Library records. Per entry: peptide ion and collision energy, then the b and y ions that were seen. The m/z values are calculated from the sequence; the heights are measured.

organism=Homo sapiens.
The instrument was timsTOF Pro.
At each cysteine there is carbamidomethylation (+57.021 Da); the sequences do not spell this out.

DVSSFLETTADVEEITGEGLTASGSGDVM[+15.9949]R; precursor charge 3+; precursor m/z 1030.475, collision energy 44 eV
389.167/49 b4
536.250/38 y4
593.271/72 y5
649.319/21 b6
680.303/10 y6
727.333/40 y15^2
737.325/74 y7
778.362/23 b7
824.357/35 y8
879.409/21 b8
895.394/10 y9
980.457/100 b9
996.441/44 y10
1109.526/41 y11
1166.521/66 b11
1166.547/50 y12
1221.053/10 y24^2
1295.590/23 y13
1453.659/10 y15
1566.743/43 y16

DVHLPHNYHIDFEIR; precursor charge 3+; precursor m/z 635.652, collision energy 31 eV
288.203/35 y2
350.182/79 b6^2
352.162/94 b3
417.246/8 y3
465.246/37 b4
557.265/50 b9^2
562.298/54 b5
564.314/100 y4
603.799/21 y9^2
613.807/73 b10^2
672.328/47 y10^2
679.341/45 y5
699.357/42 b6
720.855/91 y11^2
777.397/39 y12^2
792.425/82 y6
813.400/19 b7
929.484/45 y7
976.464/35 b8
1092.547/24 y8
1206.590/9 y9

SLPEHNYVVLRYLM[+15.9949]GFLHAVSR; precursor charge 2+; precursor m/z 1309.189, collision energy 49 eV
361.219/43 y3
427.219/39 b4
569.315/22 y5
682.399/36 y6
829.468/25 y7
1033.525/36 y9
1039.521/7 b9
1146.609/37 y10
1308.706/47 b11
1309.672/100 y11

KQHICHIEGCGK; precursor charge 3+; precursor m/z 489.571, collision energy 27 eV
254.156/52 b4^2
364.165/42 y3
394.220/26 b3
402.700/50 b6^2
421.186/38 y4
459.242/72 b7^2
480.705/20 y8^2
507.304/32 b4
550.229/100 y5
552.274/50 b9^2
605.776/44 y10^2
632.290/20 b10^2
660.800/65 b11^2
663.313/56 y6
667.334/34 b5
669.806/35 y11^2
800.372/32 y7
917.477/36 b7
960.403/44 y8
1073.487/37 y9

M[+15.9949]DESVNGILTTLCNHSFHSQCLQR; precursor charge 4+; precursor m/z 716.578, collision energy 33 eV
263.070/20 b2
392.112/31 b3
396.195/36 y6^2
416.262/13 y3
464.725/100 y7^2
479.144/56 b4
576.292/15 y4
578.213/21 b5
650.304/25 y10^2
692.256/17 b6
704.351/18 y5
707.326/10 y11^2
749.277/43 b7
787.341/57 y12^2
791.383/31 y6
843.883/40 y13^2
862.361/5 b8
894.407/48 y14^2
894.898/24 b16^2
928.442/5 y7
944.931/68 y15^2
975.445/4 b9
1001.473/56 y16^2
1075.510/7 y8
1076.493/19 b10
1086.526/41 y18^2
1143.547/22 y19^2
1162.542/17 y9
1299.601/19 y10
1413.644/10 y11

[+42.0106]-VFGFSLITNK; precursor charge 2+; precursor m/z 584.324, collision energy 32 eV
261.156/23 y2
289.155/13 b2
346.176/81 b3
362.203/79 y3
475.287/50 y4
493.245/13 b4
580.277/41 b5
588.372/45 y5
675.404/47 y6
693.361/37 b6
806.445/30 b7
822.472/33 y7
879.493/100 y8
1026.562/37 y9

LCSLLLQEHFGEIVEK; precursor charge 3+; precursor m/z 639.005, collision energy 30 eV
274.122/41 b2
276.155/39 y2
361.154/34 b3
375.224/33 y3
474.238/19 b4
479.753/33 y8^2
488.308/37 y4
544.275/47 y9^2
587.322/55 b5
617.350/28 y5
621.321/64 b10^2
664.846/57 y11^2
674.372/38 y6
714.353/26 b12^2
721.388/46 y12^2
777.930/29 y13^2
821.440/100 y7
821.446/97 y14^2
901.461/48 y15^2
958.499/7 y8
1087.542/34 y9
1215.600/9 y10
1328.684/18 y11

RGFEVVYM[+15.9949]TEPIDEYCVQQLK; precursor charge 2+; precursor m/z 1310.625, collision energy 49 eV
490.241/19 b4
516.314/41 y4
589.309/78 b5
615.382/14 y5
688.378/49 b6
938.476/29 y7
1067.519/48 y8
1228.567/35 b10
1392.683/100 y11

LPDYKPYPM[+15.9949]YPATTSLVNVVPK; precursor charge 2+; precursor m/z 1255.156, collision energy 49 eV
556.345/100 y5
617.329/77 b5
714.382/34 b6
877.445/59 b7
1284.597/16 b10

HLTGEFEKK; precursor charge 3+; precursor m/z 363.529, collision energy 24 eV
251.150/66 b2
275.208/75 y2
352.198/39 b3
369.195/70 y6^2
404.250/56 y3
409.219/100 b4
538.262/83 b5
551.319/67 y4
680.361/24 y5
685.330/13 b6
737.383/14 y6
814.373/24 b7
838.430/51 y7

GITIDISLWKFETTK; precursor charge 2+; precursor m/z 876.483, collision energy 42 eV
272.160/100 b3
385.245/50 b4
478.251/55 y4
500.271/57 b5
625.319/50 y5
700.388/33 b7
753.414/46 y6
939.493/10 y7
1052.578/10 y8
1139.609/35 y9
1252.694/69 y10
1367.721/37 y11
1480.805/11 y12

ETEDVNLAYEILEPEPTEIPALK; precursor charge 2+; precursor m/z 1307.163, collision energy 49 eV
260.197/79 y2
428.287/100 y4
475.167/48 b4
541.371/51 y5
574.235/40 b5
670.413/63 y6
688.278/58 b6
801.362/71 b7
868.514/53 y8
872.400/58 b8
997.556/34 y9
1035.463/86 b9
1094.609/76 y10
1164.505/46 b10
1223.652/47 y11
1277.590/59 b11
1336.736/34 y12
1390.674/25 b12
1519.716/22 b13
1578.863/40 y14

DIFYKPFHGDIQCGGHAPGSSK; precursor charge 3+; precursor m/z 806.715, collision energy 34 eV
376.187/73 b3
475.251/74 y5
479.214/61 y10^2
546.288/61 y6
667.332/90 b11^2
685.810/58 y14^2
754.339/65 y15^2
797.390/74 y9
876.400/13 y17^2
940.447/31 y18^2
957.421/43 y10
972.447/76 b17^2
1048.525/100 b8
1085.479/31 y11
1093.000/46 b20^2
1095.513/62 y20^2

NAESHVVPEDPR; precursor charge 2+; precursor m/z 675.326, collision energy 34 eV
272.172/100 y2
516.241/6 y4
539.221/19 b5
613.294/33 y5
638.289/39 b6
712.362/21 y6
737.358/46 b7
811.431/26 y7
948.490/29 y8
1035.522/15 y9
1078.480/44 b10